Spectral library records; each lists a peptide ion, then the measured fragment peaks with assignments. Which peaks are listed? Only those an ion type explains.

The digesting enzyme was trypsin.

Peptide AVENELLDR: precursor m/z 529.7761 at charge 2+
    143.120 (20) [a2]
    171.111 (11) [b2]
    175.118 (43) [y1]
    225.126 (27) [internal-EL-H2O]
    243.132 (40) [internal-EL]
    290.144 (13) [y2]
    300.156 (6) [b3]
    356.215 (26) [internal-ELL]
    403.231 (18) [y3]
    516.317 (27) [y4]
    521.255 (9) [p-NH3²⁺]
    543.252 (10) [b5]
    627.333 (8) [y5-H2O]
    645.340 (14) [y5]
    759.404 (45) [y6]
    769.424 (4) [b7]
    870.458 (6) [y7-H2O]
    871.431 (17) [y7-NH3]
    888.440 (100) [y7]
    889.455 (14) [y7 M+1]
Assignment confidence: 99%

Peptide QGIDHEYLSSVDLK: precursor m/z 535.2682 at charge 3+
    129.105 (10) [y1-H2O]
    136.073 (18) [imm Y]
    147.113 (18) [y1]
    229.116 (8) [internal-ID]
    260.194 (54) [y2]
    267.113 (10) [internal-HE]
    324.686 (10) [y6²⁺]
    332.144 (10) [b6-NH3²⁺]
    375.223 (24) [y3]
    561.324 (31) [y5]
    648.353 (100) [y6]
    663.273 (60) [b6-NH3]
    663.790 (13) [b12-H2O²⁺]
    761.434 (36) [y7]
    825.363 (13) [b7-H2O]
    826.337 (85) [b7-NH3]
    924.503 (11) [y8]
    939.406 (18) [b8-NH3]
    1475.736 (10) [y13]
Assignment confidence: 99%

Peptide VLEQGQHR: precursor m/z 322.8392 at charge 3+
    185.162 (30) [a2]
    312.182 (20) [y2]
    313.171 (20) [y5²⁺]
    314.154 (20) [internal-QGQ]
    377.688 (60) [y6²⁺]
    434.237 (91) [y7²⁺]
    480.236 (20) [y4-NH3]
    497.262 (80) [y4]
    625.306 (100) [y5]
    736.363 (76) [y6-H2O]
    737.355 (4) [y6-NH3]
    754.353 (21) [y6]
Assignment confidence: 99%